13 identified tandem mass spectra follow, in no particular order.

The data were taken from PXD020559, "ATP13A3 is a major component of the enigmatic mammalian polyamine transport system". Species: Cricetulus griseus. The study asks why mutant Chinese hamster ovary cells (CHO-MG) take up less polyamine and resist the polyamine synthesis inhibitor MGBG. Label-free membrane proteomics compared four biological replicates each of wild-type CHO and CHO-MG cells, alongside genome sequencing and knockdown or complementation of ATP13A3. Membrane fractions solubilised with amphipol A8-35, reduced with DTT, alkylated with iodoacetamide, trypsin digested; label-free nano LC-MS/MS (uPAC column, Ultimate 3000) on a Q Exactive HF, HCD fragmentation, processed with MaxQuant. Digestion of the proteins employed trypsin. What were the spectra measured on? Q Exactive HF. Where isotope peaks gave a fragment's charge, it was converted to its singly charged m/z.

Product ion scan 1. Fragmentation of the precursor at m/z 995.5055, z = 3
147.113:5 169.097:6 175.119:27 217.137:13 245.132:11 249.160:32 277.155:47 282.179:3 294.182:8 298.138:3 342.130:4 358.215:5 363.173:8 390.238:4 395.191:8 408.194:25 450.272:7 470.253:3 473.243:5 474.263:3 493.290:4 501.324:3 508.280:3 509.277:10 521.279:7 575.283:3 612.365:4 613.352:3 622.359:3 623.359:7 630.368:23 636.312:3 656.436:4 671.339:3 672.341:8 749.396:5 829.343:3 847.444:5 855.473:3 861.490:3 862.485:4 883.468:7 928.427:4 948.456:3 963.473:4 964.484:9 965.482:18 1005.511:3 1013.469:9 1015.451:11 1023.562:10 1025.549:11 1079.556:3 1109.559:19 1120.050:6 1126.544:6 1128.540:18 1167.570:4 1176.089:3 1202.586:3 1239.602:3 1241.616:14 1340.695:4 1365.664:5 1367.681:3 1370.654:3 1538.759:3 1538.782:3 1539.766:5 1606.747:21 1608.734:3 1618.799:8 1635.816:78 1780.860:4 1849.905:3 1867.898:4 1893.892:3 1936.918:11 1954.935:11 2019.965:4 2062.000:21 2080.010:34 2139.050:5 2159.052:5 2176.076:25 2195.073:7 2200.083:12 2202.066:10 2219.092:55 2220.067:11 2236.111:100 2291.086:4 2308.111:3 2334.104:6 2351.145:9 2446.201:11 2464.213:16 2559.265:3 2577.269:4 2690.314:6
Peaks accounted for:
y1 +R	175.119
y4 +GLR	501.324
y5 +E	630.368
y8 +PYD	1005.511
y13	1539.766
y16 +SGP	1780.860
y17 +S	1867.898
y18 +S	1954.935
y20 +AI	2139.050
y21 +P	2236.111
y22 +D	2351.145
y23 +L	2464.213
b2 +YI	277.155
b3 +M	408.194
b4 +I	521.279
b6 +LD	749.396
y14-H2O	1618.799
y17-H2O	1849.905
y18-H2O	1936.918
y21-NH3	2219.092
y21-H2O^2	1109.559
y22-NH3	2334.104
y22-NH3^2	1167.570
y23-H2O	2446.201
y25-H2O	2690.314
a2	249.160
PA internal	169.097
IM-CO internal	217.137
IM internal	245.132
PAI internal	282.179
IMI internal	358.215
MILD internal	473.243
Sequence: YIMILDPAISSSGPAGSYRPYDEGLRR
Estimated probability: 99%

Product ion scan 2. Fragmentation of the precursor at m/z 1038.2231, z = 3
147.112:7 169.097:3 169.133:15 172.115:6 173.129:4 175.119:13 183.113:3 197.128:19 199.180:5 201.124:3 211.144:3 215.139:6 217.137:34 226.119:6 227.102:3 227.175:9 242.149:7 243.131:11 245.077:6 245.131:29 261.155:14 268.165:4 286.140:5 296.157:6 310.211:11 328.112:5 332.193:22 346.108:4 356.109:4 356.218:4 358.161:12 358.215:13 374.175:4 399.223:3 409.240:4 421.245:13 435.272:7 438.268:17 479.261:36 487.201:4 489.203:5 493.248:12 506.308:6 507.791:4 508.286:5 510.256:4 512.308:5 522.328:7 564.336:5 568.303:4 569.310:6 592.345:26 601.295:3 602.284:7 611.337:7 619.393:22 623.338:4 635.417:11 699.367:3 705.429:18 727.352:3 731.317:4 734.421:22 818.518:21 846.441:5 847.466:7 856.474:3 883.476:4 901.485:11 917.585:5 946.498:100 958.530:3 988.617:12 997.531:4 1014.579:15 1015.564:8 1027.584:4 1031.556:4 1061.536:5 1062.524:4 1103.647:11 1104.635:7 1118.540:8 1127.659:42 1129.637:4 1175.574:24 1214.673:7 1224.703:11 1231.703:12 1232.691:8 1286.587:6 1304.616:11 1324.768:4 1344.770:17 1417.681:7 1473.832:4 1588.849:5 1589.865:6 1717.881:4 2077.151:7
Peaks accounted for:
y1 +R	175.119
y3 +FL	435.272
y4 +A	506.308
y5 +L	619.393
y6 +D	734.421
y8 +PD	946.498
y9 +D	1061.536
y10 +G	1118.540
y11 +G	1175.574
y12 +E	1304.616
y13 +L	1417.681
b5	493.248
b9	901.485
b10 +L	1014.579
b10^2	507.791
b11 +L	1127.659
b11^2	564.336
b12 +P	1224.703
y12-H2O	1286.587
b9-H2O	883.476
b10-NH3	997.531
LPV internal	310.211
DPD internal	328.112
MLE internal	374.175
PVLQ internal	438.268
PPTLL internal	522.328
PVLQM internal	569.310
PPTLLL internal	635.417
Sequence: VAHANPPTLLLPVLQMLEGGDPDDLAFLR
Estimated probability: 99%

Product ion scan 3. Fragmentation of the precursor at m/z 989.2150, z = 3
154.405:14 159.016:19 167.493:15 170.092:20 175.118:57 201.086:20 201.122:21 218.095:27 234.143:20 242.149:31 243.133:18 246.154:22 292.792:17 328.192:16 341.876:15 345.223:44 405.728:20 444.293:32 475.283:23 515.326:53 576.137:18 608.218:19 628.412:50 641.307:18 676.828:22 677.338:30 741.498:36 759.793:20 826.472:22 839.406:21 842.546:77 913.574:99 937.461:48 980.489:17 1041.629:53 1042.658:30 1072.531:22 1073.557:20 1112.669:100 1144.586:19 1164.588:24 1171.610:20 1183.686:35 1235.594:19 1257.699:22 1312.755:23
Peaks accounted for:
y1 +R	175.118
y2 +A	246.154
y3 +V	345.223
y4 +V	444.293
y5 +A	515.326
y6 +L	628.412
y7 +L	741.498
y8 +T	842.546
y9 +A	913.574
y10 +Q	1041.629
y11 +A	1112.669
y13 +EA	1312.755
b8	826.472
y3-NH3	328.192
b10-H2O	980.489
a2	201.122
AE internal	201.086
LQ internal	242.149
LE internal	243.133
Sequence: LDLSLQGVGDAETAAVLEAAQATLLAVVAR
Estimated probability: 90%

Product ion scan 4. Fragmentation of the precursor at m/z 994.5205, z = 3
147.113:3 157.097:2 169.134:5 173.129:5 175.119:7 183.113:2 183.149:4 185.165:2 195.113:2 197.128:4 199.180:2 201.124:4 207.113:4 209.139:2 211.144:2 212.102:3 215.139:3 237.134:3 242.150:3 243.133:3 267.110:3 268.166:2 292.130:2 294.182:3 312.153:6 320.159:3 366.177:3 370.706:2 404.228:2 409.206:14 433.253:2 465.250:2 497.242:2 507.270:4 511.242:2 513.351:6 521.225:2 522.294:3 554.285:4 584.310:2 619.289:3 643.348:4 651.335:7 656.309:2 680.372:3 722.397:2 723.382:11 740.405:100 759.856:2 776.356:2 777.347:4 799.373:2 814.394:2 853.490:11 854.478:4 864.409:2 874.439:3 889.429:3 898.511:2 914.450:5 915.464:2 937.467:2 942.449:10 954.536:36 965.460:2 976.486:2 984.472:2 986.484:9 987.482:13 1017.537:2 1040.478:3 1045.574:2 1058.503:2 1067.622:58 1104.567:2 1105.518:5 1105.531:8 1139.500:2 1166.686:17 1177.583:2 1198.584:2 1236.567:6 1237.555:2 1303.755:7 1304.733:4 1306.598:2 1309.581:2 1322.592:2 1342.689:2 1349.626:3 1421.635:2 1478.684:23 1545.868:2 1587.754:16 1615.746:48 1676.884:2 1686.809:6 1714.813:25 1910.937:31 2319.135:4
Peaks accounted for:
y1 +R	175.119
y3 +QT	404.228
y6 +PAA	643.348
y7 +P	740.405
y7^2	370.706
y8 +L	853.490
y9 +T	954.536
y10 +I	1067.622
y11 +V	1166.686
y12 +H	1303.755
y14 +LE	1545.868
y23^2	1342.689
b2 +IS	201.124
b7	722.397
y7-NH3	723.382
b2-H2O	183.113
a2	173.129
PV-CO internal	169.134
LP-CO internal	183.149
PP internal	195.113
PV internal	197.128
HV-CO internal	209.139
LP internal	211.144
IT internal	215.139
HV internal	237.134
LE internal	243.133
EH internal	267.110
YQ internal	292.130
PPV internal	294.182
PVD internal	312.153
EHV internal	366.177
PPVD internal	409.206
DLEY internal	521.225
PPVDL internal	522.294
PVDLE internal	554.285
PPVDLE internal	651.335
Sequence: ISPPVDLEYQYMLEHVITLPPAAQTR
Estimated probability: 99%

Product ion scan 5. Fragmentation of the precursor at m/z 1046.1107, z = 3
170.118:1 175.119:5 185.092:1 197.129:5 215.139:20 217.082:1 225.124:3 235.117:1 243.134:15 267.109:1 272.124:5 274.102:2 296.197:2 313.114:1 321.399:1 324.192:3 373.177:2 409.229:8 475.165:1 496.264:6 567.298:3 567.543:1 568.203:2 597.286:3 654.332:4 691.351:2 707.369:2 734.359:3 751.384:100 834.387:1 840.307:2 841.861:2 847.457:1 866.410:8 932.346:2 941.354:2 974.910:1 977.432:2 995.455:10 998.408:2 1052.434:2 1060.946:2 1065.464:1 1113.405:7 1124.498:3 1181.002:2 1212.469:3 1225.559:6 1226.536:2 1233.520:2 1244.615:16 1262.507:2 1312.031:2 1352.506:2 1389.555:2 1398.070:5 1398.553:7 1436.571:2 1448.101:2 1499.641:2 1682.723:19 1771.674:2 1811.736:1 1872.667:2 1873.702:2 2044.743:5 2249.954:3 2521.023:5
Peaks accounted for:
y1 +R	175.119
y3 +PH	409.229
y4 +S	496.264
y5 +A	567.298
y6 +S	654.332
y7 +P	751.384
y8 +D	866.410
y9 +E	995.455
y10 +E	1124.498
y11 +T	1225.559
y16	1682.723
y16^2	841.861
y18^2 +HE	974.910
y20^2 +GD	1060.946
y21 +E	2249.954
y25^2	1312.031
y27^2 +GD	1398.070
b2 +EL	243.134
y7-NH3	734.359
y9-H2O	977.432
y20-NH3^2	1052.434
y27-NH3^2	1389.555
b2-H2O	225.124
b3-H2O	324.192
b6-H2O	597.286
b14-H2O	1436.571
b20-NH3^2	998.408
a2	215.139
PS internal	185.092
DT internal	217.082
PH internal	235.117
HE internal	267.109
VGD internal	272.124
GDT internal	274.102
TEED internal	475.165
Sequence: ELVGDTGSQEGDHEPSGSETEEDPSASPHR
Estimated probability: 99%

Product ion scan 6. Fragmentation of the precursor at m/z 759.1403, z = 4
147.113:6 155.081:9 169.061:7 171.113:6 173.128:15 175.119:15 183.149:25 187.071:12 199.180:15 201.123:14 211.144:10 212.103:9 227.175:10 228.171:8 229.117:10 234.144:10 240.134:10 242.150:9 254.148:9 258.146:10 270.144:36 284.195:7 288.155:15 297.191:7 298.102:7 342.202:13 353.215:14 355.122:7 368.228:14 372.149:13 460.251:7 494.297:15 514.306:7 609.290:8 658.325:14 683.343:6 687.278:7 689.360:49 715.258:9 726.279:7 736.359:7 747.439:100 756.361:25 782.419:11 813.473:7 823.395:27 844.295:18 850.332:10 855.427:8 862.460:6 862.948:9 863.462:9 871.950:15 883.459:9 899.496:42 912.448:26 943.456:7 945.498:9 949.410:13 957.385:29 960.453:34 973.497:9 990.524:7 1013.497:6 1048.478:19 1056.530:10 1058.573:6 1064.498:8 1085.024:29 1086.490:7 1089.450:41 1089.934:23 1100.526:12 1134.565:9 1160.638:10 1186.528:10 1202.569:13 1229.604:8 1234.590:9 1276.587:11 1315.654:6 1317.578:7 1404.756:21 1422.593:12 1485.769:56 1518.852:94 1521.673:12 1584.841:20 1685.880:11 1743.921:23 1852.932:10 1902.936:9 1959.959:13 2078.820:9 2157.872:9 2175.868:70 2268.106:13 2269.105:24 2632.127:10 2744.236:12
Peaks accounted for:
y1 +K	147.113
y2 +S	234.144
y4 +FI	494.297
y5^2 +V	297.191
y7 +PG	747.439
y8 +D	862.460
y9 +Q	990.524
y11 +GI	1160.638
y13 +PF	1404.756
y17	1852.932
y21^2	1085.024
y22 +V	2268.106
y22^2	1134.565
y9-NH3	973.497
b22-H2O^2	1013.497
b24-H2O	2269.105
Sequence: AGGPLGLSIVGGSDHSSHPFGIQDPGVFISK
Estimated probability: 90%

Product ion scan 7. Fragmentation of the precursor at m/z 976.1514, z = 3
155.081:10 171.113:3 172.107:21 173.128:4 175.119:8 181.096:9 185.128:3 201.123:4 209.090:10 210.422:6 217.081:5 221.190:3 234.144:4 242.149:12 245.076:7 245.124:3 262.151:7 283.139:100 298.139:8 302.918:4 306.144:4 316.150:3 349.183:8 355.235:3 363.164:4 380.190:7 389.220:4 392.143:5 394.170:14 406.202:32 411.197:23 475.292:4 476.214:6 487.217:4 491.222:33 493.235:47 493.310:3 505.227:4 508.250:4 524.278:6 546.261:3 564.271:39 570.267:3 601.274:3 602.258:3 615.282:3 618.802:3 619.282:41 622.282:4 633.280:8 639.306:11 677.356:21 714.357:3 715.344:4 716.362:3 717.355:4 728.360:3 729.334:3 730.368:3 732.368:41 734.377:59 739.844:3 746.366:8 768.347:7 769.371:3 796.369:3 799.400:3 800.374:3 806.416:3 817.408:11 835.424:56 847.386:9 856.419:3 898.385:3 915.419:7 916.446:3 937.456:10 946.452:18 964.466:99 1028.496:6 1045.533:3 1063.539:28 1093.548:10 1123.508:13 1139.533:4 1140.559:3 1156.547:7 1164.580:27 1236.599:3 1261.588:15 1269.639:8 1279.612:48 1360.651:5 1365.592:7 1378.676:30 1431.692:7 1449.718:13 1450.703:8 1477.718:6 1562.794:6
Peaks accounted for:
y1 +R	175.119
y2 +S	262.151
y3 +S	349.183
y4 +G	406.202
y5 +S	493.235
y6 +A	564.271
y7 +L	677.356
y8 +G	734.377
y9 +T	835.424
y10 +E	964.466
y11 +V	1063.539
y12 +T	1164.580
y13 +D	1279.612
y14 +V	1378.676
y15 +A	1449.718
y16 +L	1562.794
b2 +(-17.03)-QP	209.090
b3 +P	306.144
b4 +G	363.164
b5 +Q	491.222
b6 +Q	619.282
b7 +L	732.368
b8 +D	847.386
b10 +EF	1123.508
b11 +L	1236.599
b13 +QL	1477.718
y2-NH3	245.124
y5-NH3	476.214
y6-H2O	546.261
y8-H2O	716.362
y8-NH3	717.355
y9-H2O	817.408
y10-H2O	946.452
y11-H2O	1045.533
y13-H2O	1261.588
y14-H2O	1360.651
y15-H2O	1431.692
b6-H2O	601.274
b6-NH3	602.258
b7-H2O	714.357
b7-NH3	715.344
a2	181.096
PG internal	155.081
AV internal	171.113
TV-CO internal	173.128
LA internal	185.128
TV internal	201.123
DT internal	217.081
QL internal	242.149
DE internal	245.076
PGQ internal	283.139
VDT-H2O internal	298.139
VDT internal	316.150
LQL internal	355.235
PPGQ internal	380.190
FLQ internal	389.220
DEF internal	392.143
PGQQ internal	411.197
LDEF internal	505.227
PPGQQ internal	508.250
PGQQL internal	524.278
PGQQLD internal	639.306
Sequence: (-17.03)-QPPGQQLDEFLQLAVDTVETGLASGSSR
Estimated probability: 99%

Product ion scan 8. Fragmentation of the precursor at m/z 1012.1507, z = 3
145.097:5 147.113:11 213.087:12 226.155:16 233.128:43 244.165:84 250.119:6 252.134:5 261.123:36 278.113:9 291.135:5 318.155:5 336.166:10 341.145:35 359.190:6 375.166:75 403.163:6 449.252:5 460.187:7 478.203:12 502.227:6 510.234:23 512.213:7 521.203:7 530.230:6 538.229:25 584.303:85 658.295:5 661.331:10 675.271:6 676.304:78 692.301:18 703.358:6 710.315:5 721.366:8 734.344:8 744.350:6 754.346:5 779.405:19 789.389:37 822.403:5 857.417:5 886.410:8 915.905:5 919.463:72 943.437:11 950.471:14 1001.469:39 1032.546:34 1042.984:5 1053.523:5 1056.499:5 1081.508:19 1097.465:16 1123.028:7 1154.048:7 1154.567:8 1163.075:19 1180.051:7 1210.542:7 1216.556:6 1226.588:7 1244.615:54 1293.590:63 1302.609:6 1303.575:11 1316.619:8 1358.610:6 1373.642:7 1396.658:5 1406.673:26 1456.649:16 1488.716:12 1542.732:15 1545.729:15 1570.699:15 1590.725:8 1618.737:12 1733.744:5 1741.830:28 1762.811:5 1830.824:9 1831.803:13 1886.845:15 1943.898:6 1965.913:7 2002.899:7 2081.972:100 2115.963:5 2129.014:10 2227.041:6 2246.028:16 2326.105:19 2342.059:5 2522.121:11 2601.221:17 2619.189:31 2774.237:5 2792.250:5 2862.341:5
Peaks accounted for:
y1 +K	147.113
y2 +P	244.165
y3 +D	359.190
y5 +PQ	584.303
y6 +H	721.366
y7 +T	822.403
y8 +P	919.463
y9 +I	1032.546
y11 +PD	1244.615
y19	2129.014
y21^2 +PV	1163.075
y25	2862.341
b6	710.315
b13	1488.716
b14 +G	1545.729
b18	2002.899
b19 +I	2115.963
y2-H2O	226.155
y6-H2O	703.358
y19-NH3^2	1056.499
y21-H2O^2	1154.048
y21-NH3^2	1154.567
b3-H2O	252.134
b5-NH3	530.230
b6-H2O	692.301
b25-NH3	2774.237
a2	145.097
PTH-H2O internal	318.155
PTH internal	336.166
PQD internal	341.145
PYN internal	375.166
IPTH internal	449.252
HPQD internal	478.203
PYNY internal	538.229
PDIPTH internal	661.331
PTHPQD internal	676.304
Sequence: ATPYNYPVPVRDDGNMPDIPTHPQDPK
Estimated probability: 99%

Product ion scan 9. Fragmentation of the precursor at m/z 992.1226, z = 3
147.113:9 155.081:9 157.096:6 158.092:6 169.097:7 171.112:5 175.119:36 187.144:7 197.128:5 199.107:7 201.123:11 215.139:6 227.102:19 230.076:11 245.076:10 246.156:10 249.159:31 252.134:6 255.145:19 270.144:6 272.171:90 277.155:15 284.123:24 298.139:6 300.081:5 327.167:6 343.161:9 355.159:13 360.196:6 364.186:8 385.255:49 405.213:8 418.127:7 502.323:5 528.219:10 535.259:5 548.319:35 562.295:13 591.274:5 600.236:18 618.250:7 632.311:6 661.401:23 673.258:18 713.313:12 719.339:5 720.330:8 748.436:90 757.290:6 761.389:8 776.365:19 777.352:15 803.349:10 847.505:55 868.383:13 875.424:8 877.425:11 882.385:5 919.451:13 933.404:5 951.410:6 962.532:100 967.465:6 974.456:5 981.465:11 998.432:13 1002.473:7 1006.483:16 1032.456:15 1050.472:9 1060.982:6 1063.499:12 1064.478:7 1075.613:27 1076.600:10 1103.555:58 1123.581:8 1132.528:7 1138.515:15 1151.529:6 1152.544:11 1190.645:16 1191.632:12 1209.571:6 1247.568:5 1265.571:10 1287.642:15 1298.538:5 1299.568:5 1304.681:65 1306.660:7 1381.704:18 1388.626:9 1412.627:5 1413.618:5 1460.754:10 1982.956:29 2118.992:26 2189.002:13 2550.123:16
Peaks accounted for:
y1 +R	175.119
y2 +P	272.171
y3 +I	385.255
y4 +Y	548.319
y5 +L	661.401
y6 +S	748.436
y7 +V	847.505
y8 +D	962.532
y9 +I	1075.613
y10 +D	1190.645
y11 +N	1304.681
b2 +YI	277.155
b3 +Q	405.213
b9	951.410
b10 +V	1050.472
y1-NH3	158.092
y2-NH3	255.145
b10-H2O	1032.456
a2	249.159
GV internal	157.096
SL internal	201.123
ND internal	230.076
DE internal	245.076
NDI internal	343.161
SLY internal	364.186
Sequence: YIQGTGSDEVDDSM(+15.99)GVNDIDVSLYIPR
Estimated probability: 99%

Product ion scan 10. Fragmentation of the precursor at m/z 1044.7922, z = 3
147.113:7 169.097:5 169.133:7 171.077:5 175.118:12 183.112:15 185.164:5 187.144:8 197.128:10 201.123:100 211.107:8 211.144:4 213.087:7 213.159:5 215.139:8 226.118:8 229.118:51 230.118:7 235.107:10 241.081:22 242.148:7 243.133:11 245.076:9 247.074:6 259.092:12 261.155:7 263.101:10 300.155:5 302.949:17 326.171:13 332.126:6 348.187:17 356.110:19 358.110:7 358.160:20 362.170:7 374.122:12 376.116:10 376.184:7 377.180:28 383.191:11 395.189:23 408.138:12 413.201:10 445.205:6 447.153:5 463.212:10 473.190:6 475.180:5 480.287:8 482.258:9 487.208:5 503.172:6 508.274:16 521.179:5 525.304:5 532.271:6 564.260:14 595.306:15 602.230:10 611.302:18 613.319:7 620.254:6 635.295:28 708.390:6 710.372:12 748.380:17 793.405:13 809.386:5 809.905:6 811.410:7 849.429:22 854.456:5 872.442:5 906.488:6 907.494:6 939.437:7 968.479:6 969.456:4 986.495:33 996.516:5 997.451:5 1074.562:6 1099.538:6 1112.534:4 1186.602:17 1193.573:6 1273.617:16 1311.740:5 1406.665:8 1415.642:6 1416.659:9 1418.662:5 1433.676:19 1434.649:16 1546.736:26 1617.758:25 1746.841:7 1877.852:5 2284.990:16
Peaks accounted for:
y1 +K	147.113
y2 +N	261.155
y3 +S	348.187
y4 +D	463.212
y5 +T	564.260
y6 +A	635.295
y7 +L	748.380
y8 +T	849.429
y9 +H	986.495
y11 +SL	1186.602
y12 +S	1273.617
y13 +C(+57.02)	1433.676
y14 +L	1546.736
y15 +A	1617.758
y15^2	809.386
y16 +E	1746.841
y17 +M	1877.852
y17^2	939.437
y20 +YED	2284.990
b2 +DL	229.118
b3 +E	358.160
b4 +E	487.208
b5 +D	602.230
y4-H2O	445.205
y9-H2O	968.479
y9-NH3	969.456
y13-H2O	1415.642
y13-NH3	1416.659
b2-H2O	211.107
a2	201.123
TL-CO internal	187.144
TL-H2O internal	197.128
TL internal	215.139
DF-CO internal	235.107
EE-H2O internal	241.081
LE internal	243.133
ED internal	245.076
DM internal	247.074
EE internal	259.092
DF internal	263.101
MEA internal	332.126
DFV internal	362.170
EDM internal	376.116
YED internal	408.138
DMEA internal	447.153
Sequence: DLEEDFVYEDMEALC(+57.02)SSLHTLATDSNK
Estimated probability: 99%

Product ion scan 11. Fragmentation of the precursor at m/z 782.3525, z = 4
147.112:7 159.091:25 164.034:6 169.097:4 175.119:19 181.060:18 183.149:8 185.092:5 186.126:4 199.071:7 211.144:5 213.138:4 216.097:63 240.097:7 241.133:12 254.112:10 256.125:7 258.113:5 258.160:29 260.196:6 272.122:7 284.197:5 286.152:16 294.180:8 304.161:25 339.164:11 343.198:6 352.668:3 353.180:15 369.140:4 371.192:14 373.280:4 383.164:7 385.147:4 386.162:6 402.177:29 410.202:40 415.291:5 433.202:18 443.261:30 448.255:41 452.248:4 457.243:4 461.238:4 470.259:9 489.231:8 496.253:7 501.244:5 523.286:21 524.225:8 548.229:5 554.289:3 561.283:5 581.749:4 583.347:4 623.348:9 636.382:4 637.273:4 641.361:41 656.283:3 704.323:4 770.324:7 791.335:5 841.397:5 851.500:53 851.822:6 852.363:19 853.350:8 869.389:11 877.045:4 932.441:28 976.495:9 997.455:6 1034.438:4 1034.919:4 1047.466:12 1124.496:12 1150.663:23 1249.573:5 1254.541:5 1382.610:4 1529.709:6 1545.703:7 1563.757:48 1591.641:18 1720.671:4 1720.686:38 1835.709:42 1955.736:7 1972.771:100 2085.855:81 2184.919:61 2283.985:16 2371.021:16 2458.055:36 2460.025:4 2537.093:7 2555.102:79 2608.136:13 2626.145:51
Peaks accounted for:
y1 +R	175.119
y2 +E	304.161
y3 +E	433.202
y4 +D	548.229
y5 +R	704.323
y5^2	352.668
y7 +VE	932.441
y8 +D	1047.466
y9^2 +D	581.749
y13	1591.641
y14 +E	1720.686
y15 +D	1835.709
y16 +H	1972.771
y17 +L	2085.855
y18 +V	2184.919
y19 +V	2283.985
y20 +S	2371.021
y21 +S	2458.055
y22 +P	2555.102
y23 +A	2626.145
b2 +SQ	216.097
b3 +W	402.177
b4 +V	501.244
y2-H2O	286.152
y16-NH3	1955.736
y17-NH3^2	1034.919
y22-H2O	2537.093
y23-H2O	2608.136
b2-NH3	199.071
b3-NH3	385.147
AP internal	169.097
PS internal	185.092
PSS-H2O internal	254.112
PSS internal	272.122
PSSV internal	371.192
PSSVV internal	470.259
PSSVVL internal	583.347
Imm-W	159.091
Sequence: SQWVAPSSVVLHDEGENEDDVERDEER
Estimated probability: 99%

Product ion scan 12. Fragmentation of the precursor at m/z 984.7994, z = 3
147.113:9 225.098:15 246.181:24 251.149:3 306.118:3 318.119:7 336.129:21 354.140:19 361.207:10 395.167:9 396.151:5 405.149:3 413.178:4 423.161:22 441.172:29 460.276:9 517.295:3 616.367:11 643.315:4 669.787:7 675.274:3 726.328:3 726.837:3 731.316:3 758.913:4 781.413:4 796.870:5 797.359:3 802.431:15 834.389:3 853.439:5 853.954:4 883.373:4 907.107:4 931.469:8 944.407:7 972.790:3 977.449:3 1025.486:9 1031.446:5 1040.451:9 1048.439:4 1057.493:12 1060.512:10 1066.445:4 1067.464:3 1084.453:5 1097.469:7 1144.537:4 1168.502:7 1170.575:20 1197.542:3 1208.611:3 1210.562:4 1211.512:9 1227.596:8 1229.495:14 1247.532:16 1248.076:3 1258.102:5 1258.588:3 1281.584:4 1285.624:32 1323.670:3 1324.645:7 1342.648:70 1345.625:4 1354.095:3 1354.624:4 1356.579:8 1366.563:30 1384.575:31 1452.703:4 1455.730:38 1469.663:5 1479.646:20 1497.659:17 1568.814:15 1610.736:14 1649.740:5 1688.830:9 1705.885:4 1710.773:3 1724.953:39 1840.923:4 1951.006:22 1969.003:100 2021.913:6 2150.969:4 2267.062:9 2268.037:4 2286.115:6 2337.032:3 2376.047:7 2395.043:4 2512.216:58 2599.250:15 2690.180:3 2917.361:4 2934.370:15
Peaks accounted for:
y1 +K	147.113
y2 +V	246.181
y3 +D	361.207
y4 +V	460.276
y6 +GV	616.367
y8 +GE	802.431
y9 +E	931.469
y10 +E	1060.512
y12 +PQ	1285.624
y12^2	643.315
y13 +G	1342.648
y14 +L	1455.730
y15 +L	1568.814
y16 +H	1705.885
y16^2	853.439
y22	2286.115
y24 +PE	2512.216
y25 +S	2599.250
b3 +ESH	354.140
b4 +S	441.172
b11	1084.453
b13 +YH	1384.575
b14 +L	1497.659
b15 +L	1610.736
b16^2 +G	834.389
b19 +PQE	2021.913
b20 +E	2150.969
b22 +GE	2337.032
b26^2	1354.095
y13-H2O	1324.645
b3-H2O	336.129
b4-H2O	423.161
b11-H2O	1066.445
b12-H2O	1229.495
b13-H2O	1366.563
b14-H2O	1479.646
b15-H2O^2	796.870
b16-H2O	1649.740
b20-NH3^2	1067.464
b23-H2O	2376.047
b26-NH3	2690.180
a4	413.178
a13	1356.579
a14	1469.663
SH internal	225.098
HL internal	251.149
Sequence: ESHSPEGSTATYHLLGPQEEGEGVVDVK
Estimated probability: 99%

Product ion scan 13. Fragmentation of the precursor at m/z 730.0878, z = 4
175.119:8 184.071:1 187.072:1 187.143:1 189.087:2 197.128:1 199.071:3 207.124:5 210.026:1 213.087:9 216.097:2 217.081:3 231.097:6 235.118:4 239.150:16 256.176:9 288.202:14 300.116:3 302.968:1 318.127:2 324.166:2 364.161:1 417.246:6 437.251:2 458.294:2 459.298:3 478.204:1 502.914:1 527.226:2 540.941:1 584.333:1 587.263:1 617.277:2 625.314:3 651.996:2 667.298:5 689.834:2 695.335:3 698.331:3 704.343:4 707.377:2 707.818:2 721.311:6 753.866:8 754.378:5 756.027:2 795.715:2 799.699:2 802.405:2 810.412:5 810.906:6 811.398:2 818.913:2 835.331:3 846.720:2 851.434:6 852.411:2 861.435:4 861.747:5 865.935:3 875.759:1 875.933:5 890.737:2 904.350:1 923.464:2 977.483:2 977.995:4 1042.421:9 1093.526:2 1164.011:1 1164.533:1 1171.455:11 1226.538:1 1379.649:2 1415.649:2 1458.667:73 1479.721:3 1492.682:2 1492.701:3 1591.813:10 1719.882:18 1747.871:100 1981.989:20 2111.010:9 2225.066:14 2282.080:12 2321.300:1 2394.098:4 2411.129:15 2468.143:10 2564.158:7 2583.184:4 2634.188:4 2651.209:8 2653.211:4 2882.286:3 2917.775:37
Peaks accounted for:
b2 +VR	256.176
b6	707.377
b9 +EQE	1093.526
b10^2 +R	625.314
b11^2 +E	689.834
b12^2 +Q	753.866
b12^3	502.914
b13^2 +L	810.412
b14 +Q	1747.871
b16 +PH	1981.989
b17 +E	2111.010
b17^3	704.343
b18 +N	2225.066
b19 +G	2282.080
b20 +E	2411.129
b21 +G	2468.143
y2-H2O	231.097
y3-H2O	318.127
b2-NH3	239.150
b14-NH3^2	865.935
b20-NH3	2394.098
b22-H2O	2564.158
b23-H2O	2651.209
a14	1719.882
GE internal	187.072
SE-CO internal	189.087
SE-H2O internal	199.071
PH-CO internal	207.124
SE internal	217.081
PH internal	235.118
PHE internal	364.161
PHEN internal	478.204
Sequence: VRPPQEEQEREQLQPHENGEGNSET
Estimated probability: 99%